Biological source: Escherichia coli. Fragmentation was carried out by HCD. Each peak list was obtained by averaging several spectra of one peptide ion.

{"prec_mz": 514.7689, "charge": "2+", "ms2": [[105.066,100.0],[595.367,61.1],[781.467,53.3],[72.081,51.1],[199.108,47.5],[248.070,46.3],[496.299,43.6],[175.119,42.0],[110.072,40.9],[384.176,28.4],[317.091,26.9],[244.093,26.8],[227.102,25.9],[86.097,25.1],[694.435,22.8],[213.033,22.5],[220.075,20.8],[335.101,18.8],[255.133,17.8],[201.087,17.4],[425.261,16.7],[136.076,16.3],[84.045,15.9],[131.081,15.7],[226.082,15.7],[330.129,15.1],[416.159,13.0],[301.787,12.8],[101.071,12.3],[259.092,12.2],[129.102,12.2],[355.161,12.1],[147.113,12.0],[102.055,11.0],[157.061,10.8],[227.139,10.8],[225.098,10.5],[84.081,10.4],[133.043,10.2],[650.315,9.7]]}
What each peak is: {"y1": 175.119, "y3": 425.261, "y4": 496.299, "y5": 595.367, "y6": 694.435, "y7": 781.467, "b2": 248.070, "b3": 335.101, "b3-H2O": 317.091, "b4-H2O": 416.159, "a2": 220.075, "Imm-V": 72.081, "Imm-L/I": 86.097, "Imm-H": 110.072, "Imm-C(cam)": 133.043}
Best match: SC[Carbamidomethyl]SVVAHIR
Confidence: confident
Other contenders: nothing close
Cleavages seen: 6 of 8
From protein: Putative glutamine amidotransferase YafJ (yafJ, Q47147)
Taxon: Escherichia coli
Order not shown by the fragments: S1-C2, H7-I8